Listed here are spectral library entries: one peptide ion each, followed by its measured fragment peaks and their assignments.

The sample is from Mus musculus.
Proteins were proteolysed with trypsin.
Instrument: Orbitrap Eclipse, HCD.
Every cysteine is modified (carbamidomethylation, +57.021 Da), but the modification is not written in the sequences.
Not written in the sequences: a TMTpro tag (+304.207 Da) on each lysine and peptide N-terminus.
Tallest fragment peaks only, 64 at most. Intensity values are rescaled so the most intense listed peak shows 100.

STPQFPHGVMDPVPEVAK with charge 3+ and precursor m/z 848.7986
110.072 5 imm. H
120.081 14 imm. F
169.134 6
181.602 6
199.108 4 internal TP
207.124 18 internal PH-CO
226.119 7 internal PQ
227.103 12 internal PE
230.171 6
235.120 24 internal PH
292.141 10 internal PHG
304.191 5
305.215 8 intact tag
326.172 12 internal VPE
359.707 8
363.215 4
391.210 7 internal PHGV
392.247 12 b1
424.265 7 y5^2+
433.242 8
451.321 36 y1
475.284 6 b2-H2O
481.768 9
493.295 40 b2
522.358 40 y2
536.300 13
540.224 10
550.209 8
550.297 41 b7^2+
564.811 8
578.809 75 b8^2+
614.345 31
618.360 5
619.267 7
621.427 27 y3
628.343 36 b9^2+
637.278 26 internal PHGVMD
690.411 9 a4
693.863 14 b10^2+
717.405 4
718.407 71 b4
742.372 6 b11-H2O^2+
750.469 10 y4
751.377 88 b11^2+
784.346 5
799.903 9 b12^2+
833.399 6
835.440 9
837.481 31 a5
846.520 10
864.472 5
865.475 100 b5
946.590 8 y6
1009.457 9
1043.643 47 y7
1099.587 6 b7
1158.671 7 y8
1289.711 6 y9
1340.609 4
1341.609 5
1344.621 4
1347.627 5
1445.801 5 y11
1501.745 14 b11
Estimated probability: 0.99